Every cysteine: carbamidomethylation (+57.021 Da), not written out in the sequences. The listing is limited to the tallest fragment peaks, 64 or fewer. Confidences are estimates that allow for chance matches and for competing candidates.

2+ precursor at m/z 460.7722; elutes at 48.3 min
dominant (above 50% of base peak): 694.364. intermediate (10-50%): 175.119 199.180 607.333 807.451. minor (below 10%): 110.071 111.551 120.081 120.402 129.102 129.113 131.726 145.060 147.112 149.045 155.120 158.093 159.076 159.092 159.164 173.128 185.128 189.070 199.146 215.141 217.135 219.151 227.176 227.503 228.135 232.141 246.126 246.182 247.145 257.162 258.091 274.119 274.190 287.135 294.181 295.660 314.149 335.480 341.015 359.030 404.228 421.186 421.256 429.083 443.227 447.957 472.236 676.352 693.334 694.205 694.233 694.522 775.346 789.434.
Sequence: IISWFVR
Est. probability: 0.99
Chemical formula: C46H69N11O9 | Theoretical neutral mass: 919.5280 Da | Backbone bonds with an ion: 6 of 6 | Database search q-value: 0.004 | Protein: 1-acyl-sn-glycerol-3-phosphate acyltransferase (AGPAT2, A0AAA9SAV7) | Protein's organism: Bos taurus | Measured neutral mass: 919.530 Da | Residues whose order the peaks leave open: none
Fragment ions: 120.081 (imm F), 129.113 (imm R), 158.093 (y1-NH3), 159.092 (imm W), 175.119 (y1), 199.180 (a2), 219.151 (internal-FV-CO), 227.176 (b2), 247.145 (internal-FV), 257.162 (y2-NH3), 274.119 (internal-SW), 274.190 (y2), 295.660 (y4-NH3^2), 404.228 (y6^2), 421.186 (internal-SWF), 421.256 (y3), 607.333 (y4), 676.352 (y5-H2O), 694.364 (y5), 789.434 (y6-H2O), 807.451 (y6)

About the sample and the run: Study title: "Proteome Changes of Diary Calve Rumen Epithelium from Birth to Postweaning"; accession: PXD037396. The sample derives from Bos taurus. Conditions of this sample: strain: Holstein; material: rumen epithelium. Protein cleavage by trypsin. Precursors were fragmented using HCD; instrument: Q Exactive HF.